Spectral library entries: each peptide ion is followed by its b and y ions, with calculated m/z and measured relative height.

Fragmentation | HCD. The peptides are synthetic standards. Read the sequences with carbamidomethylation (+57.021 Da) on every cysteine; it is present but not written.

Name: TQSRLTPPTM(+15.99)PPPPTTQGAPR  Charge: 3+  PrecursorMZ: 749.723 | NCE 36
175.12 (40) (y1)
230.11 (90) (b2)
272.17 (50) (y2)
317.15 (10) (b3)
343.21 (20) (y3)
344.19 (30) (b6++)
392.72 (130) (b7++)
400.23 (70) (y4)
414.22 (200) (y8++)
441.25 (80) (b8++)
462.75 (999) (y9++)
473.25 (90) (b4)
491.77 (50) (b9++)
511.27 (609) (y10++)
528.29 (50) (y5)
559.80 (420) (y11++)
565.29 (60) (b10++)
586.33 (70) (b5)
613.81 (10) (b11++)
629.34 (90) (y6)
662.34 (20) (b12++)
687.38 (659) (b6)
730.38 (80) (y7)
732.37 (20) (y14++)
780.90 (30) (y15++)
784.43 (20) (b7)
827.44 (519) (y8)
924.49 (959) (y9)
982.53 (170) (b9)
1021.54 (789) (y10)
1118.60 (959) (y11)
1129.57 (250) (b10)

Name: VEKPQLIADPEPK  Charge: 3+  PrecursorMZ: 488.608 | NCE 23
147.11 (10) (y1)
229.12 (190) (b2)
235.63 (30) (y4++)
244.17 (290) (y2)
291.67 (10) (b5++)
293.15 (10) (y5++)
328.67 (30) (y6++)
348.21 (250) (b6++)
357.21 (10) (b3)
385.21 (80) (y7++)
404.75 (220) (b7++)
440.27 (50) (b8++)
441.75 (10) (y8++)
470.26 (999) (y4)
497.78 (340) (b9++)
554.31 (60) (y10++)
582.32 (80) (b5)
585.29 (160) (y5)
610.83 (30) (b11++)
618.35 (400) (y11++)
656.33 (689) (y6)
682.87 (659) (y12++)
695.41 (509) (b6)
769.41 (200) (y7)
808.49 (50) (b7)
879.53 (10) (b8)
882.49 (30) (y8)
994.56 (30) (b9)
1107.60 (40) (y10)

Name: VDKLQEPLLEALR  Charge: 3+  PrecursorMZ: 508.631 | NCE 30
175.12 (120) (y1)
215.10 (80) (b2)
288.20 (40) (y2)
301.19 (60) (y5++)
343.20 (40) (b3)
357.20 (40) (b6++)
359.24 (290) (y3)
405.72 (310) (b7++)
456.28 (40) (b4)
462.26 (30) (b8++)
488.28 (749) (y4)
584.34 (90) (b5)
601.37 (999) (y5)
655.40 (70) (y11++)
712.91 (160) (y12++)
713.38 (300) (b6)
714.45 (180) (y6)
810.44 (40) (b7)
811.50 (280) (y7)
923.52 (180) (b8)
940.55 (30) (y8)
1068.60 (30) (y9)
1181.69 (20) (y10)

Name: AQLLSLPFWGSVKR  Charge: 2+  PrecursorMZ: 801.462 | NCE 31
175.12 (60) (y1)
200.10 (370) (b2)
313.19 (340) (b3)
426.27 (40) (b4)
488.77 (80) (y8++)
513.30 (60) (b5)
545.31 (20) (y9++)
546.34 (60) (y5)
588.83 (20) (y10++)
626.39 (30) (b6)
645.37 (40) (y11++)
701.91 (50) (y12++)
732.42 (40) (y6)
879.48 (30) (y7)
976.54 (999) (y8)
1089.62 (150) (y9)
1176.65 (370) (y10)
1289.74 (160) (y11)
1402.82 (100) (y12)

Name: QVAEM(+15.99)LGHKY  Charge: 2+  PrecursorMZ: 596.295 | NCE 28
182.08 (120) (y1)
228.13 (320) (b2)
299.17 (60) (b3)
310.18 (340) (y2)
382.69 (40) (y6++)
428.21 (40) (b4)
447.21 (140) (y7++)
482.73 (200) (y8++)
504.26 (180) (y4)
505.76 (80) (b9++)
532.27 (40) (y9++)
617.34 (140) (y5)
764.38 (160) (y6)
882.41 (100) (b8)
893.42 (220) (y7)
964.46 (999) (y8)

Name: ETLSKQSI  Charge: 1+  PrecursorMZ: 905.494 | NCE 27
344.18 (180) (b3)
347.19 (80) (y3)
431.21 (320) (b4)
475.29 (380) (y4)
559.31 (400) (b5)
562.32 (320) (y5)
675.40 (150) (y6)
687.37 (999) (b6)
774.40 (390) (b7)

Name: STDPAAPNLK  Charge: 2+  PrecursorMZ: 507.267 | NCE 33
147.11 (220) (y1)
189.09 (190) (b2)
260.20 (140) (y2)
304.11 (60) (b3)
307.19 (10) (y6++)
355.71 (719) (y7++)
374.24 (40) (y3)
413.23 (30) (y8++)
471.29 (799) (y4)
542.33 (390) (y5)
543.24 (10) (b6)
613.37 (450) (y6)
710.42 (999) (y7)
825.45 (250) (y8)

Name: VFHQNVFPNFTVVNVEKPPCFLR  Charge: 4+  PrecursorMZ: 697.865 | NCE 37
175.12 (70) (y1)
288.20 (20) (y2)
313.66 (40) (b5++)
346.68 (20) (y5++)
363.19 (20) (b6++)
384.20 (120) (b3)
395.21 (150) (y6++)
435.27 (20) (y3)
459.25 (30) (y7++)
512.26 (120) (b4)
542.27 (50) (b9++)
573.31 (20) (y9++)
595.30 (30) (y4)
626.30 (350) (b5)
630.33 (90) (y10++)
679.87 (80) (y11++)
692.35 (140) (y5)
725.37 (400) (b6)
779.92 (50) (y13++)
789.41 (999) (y6)
853.46 (20) (y14++)
872.44 (220) (b7)
917.50 (210) (y7)
959.01 (20) (y16++)
1046.55 (240) (y8)
1083.54 (40) (b9)
1145.61 (60) (y9)
1259.66 (140) (y10)
1358.72 (110) (y11)
1457.79 (30) (y12)
1558.84 (20) (y13)

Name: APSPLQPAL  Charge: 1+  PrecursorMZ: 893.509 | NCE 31
132.10 (10) (y1)
169.10 (170) (b2)
203.14 (150) (y2)
256.13 (150) (b3)
300.19 (270) (y3)
353.18 (110) (b4)
428.25 (120) (y4)
466.27 (280) (b5)
594.32 (999) (b6)
638.39 (290) (y6)
691.38 (30) (b7)
725.42 (40) (y7)
762.41 (70) (b8)
822.47 (30) (y8)